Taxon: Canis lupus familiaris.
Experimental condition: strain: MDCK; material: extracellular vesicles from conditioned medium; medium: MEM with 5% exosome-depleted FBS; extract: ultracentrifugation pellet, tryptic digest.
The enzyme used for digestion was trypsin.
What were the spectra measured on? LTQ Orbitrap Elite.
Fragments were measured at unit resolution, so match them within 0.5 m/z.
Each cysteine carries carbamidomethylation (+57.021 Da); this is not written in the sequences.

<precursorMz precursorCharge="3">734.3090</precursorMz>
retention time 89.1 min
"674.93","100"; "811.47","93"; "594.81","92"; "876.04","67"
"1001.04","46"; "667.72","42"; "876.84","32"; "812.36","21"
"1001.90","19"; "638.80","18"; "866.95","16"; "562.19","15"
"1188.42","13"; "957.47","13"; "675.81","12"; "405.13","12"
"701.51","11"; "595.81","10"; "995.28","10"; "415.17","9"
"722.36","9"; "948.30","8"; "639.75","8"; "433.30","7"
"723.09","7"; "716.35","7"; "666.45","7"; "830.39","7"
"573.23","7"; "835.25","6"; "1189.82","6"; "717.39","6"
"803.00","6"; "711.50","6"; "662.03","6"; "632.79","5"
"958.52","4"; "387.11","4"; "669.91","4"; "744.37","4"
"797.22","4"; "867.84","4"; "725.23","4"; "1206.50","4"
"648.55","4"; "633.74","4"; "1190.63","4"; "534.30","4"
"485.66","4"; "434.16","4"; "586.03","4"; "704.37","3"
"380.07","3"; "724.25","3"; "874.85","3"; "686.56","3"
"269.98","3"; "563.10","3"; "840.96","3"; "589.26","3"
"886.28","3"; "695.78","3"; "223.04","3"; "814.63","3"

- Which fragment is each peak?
  b5-H2O = 562.19, b5-H2O 13C = 563.10, y4 = 573.23, y11++ = 594.81, y16+++ = 638.80, y17+++ = 667.72, y12++ = 674.93, y13-H2O++ or b6-H2O = 722.36, y14++ = 811.47, y7 = 830.39, b7-H2O = 835.25, y15-H2O++ = 866.95, y15++ = 876.04, y16-H2O++ = 948.30, y16++ = 957.47, b8-H2O = 995.28, y17++ = 1001.04, y11 = 1188.42, b11-H2O = 1206.50

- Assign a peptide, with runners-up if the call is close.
  EASYECLCPGGFSGLHCEK, 0.99